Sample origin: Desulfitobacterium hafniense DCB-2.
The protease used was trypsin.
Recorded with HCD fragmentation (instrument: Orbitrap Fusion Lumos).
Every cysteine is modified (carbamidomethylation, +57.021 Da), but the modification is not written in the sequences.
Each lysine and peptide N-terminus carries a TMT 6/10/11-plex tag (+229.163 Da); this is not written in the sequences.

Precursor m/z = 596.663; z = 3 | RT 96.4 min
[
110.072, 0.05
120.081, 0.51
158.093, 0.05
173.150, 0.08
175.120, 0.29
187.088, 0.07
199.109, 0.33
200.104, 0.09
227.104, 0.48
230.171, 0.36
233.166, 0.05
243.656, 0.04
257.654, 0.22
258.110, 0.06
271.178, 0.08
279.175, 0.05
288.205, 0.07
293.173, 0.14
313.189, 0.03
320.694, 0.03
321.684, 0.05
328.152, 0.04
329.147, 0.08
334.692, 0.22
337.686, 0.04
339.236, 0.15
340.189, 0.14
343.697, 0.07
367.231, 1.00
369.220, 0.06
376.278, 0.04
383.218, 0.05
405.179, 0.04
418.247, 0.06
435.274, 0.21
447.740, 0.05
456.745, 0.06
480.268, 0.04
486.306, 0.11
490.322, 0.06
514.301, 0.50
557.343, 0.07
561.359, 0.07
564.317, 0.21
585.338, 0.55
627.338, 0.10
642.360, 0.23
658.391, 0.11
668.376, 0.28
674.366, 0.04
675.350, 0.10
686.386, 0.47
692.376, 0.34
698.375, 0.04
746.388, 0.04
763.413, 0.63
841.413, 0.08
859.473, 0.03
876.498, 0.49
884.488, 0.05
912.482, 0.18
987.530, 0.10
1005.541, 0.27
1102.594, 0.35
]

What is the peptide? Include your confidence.
HFATPELAQEFLR
Est. probability: 99%

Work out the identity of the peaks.
110.072 = imm H | 120.081 = imm F | 158.093 = y_1-17 | 175.120 = y_1 | 199.109 = TP internal | 200.104 = AQ internal | 227.104 = PE internal | 230.171 = cleaved tag | 257.654 = b_2^2 | 258.110 = QE internal | 271.178 = y_2-17 | 288.205 = y_2 | 293.173 = b_3^2 | 313.189 = LAQ internal | 328.152 = TPE internal | 329.147 = AQE internal | 334.692 = b_4-18^2 | 337.686 = y_5-18^2 | 339.236 = a_1 | 340.189 = PEL internal | 343.697 = b_4^2 | 367.231 = b_1 | 383.218 = b_5-18^2 | 405.179 = QEF internal | 418.247 = y_3-17 | 435.274 = y_3 | 447.740 = b_6-18^2 | 456.745 = b_6^2 | 486.306 = a_2 | 514.301 = b_2 | 557.343 = a_3 | 564.317 = y_4 | 585.338 = b_3 | 658.391 = a_4 | 668.376 = b_4-18 | 674.366 = y_5-18 | 675.350 = y_5-17 | 686.386 = b_4 | 692.376 = y_5 | 746.388 = y_6-17 | 763.413 = y_6 | 859.473 = y_7-17 | 876.498 = y_7 | 884.488 = a_6 | 912.482 = b_6 | 987.530 = y_8-18 | 1005.541 = y_8 | 1102.594 = y_9

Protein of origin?
Altronate dehydratase (Dhaf_4418, B8FVM1), residues 197 to 209.

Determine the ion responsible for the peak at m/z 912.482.
The ion b_6 gives the peak at m/z 912.482; it corresponds to the first 6 residues (HFATPE), charge 1+.

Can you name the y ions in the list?
y1, y2, y3, y4, y5, y6, y7, y8 and y9.